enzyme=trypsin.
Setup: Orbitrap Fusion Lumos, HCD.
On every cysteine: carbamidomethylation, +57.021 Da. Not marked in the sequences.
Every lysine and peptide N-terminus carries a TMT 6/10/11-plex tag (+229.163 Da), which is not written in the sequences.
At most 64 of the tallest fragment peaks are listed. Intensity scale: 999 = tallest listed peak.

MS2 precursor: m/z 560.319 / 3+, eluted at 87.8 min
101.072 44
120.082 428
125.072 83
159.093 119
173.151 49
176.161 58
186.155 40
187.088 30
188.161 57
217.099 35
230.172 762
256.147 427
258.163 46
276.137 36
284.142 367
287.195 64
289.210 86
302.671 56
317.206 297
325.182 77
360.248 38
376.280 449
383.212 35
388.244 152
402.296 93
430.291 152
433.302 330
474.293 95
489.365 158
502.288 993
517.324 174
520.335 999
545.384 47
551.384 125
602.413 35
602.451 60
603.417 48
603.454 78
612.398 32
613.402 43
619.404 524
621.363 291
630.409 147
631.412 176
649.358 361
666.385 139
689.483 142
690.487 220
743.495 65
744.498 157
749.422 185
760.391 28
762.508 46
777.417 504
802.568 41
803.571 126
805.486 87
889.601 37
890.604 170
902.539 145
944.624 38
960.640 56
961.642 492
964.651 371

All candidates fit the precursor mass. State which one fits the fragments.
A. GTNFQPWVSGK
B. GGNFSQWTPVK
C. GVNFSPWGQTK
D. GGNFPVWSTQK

Answer A: GTNFQPWVSGK.

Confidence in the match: high
Peak labels: y1 376.280, y2 433.302, y3 520.335, y4 619.404, y5 805.486, y6 902.539, b1 287.195, b2 388.244, b3 502.288, b4 649.358, b5 777.417, b5-NH3 760.391, a2 360.248, a3 474.293, a4 621.363, a5 749.422, internal PW-CO 256.147, internal FQ 276.137, internal PW 284.142, internal PWV 383.212, imm. Q 101.072, imm. F 120.082, imm. W 159.093, whole tag 230.172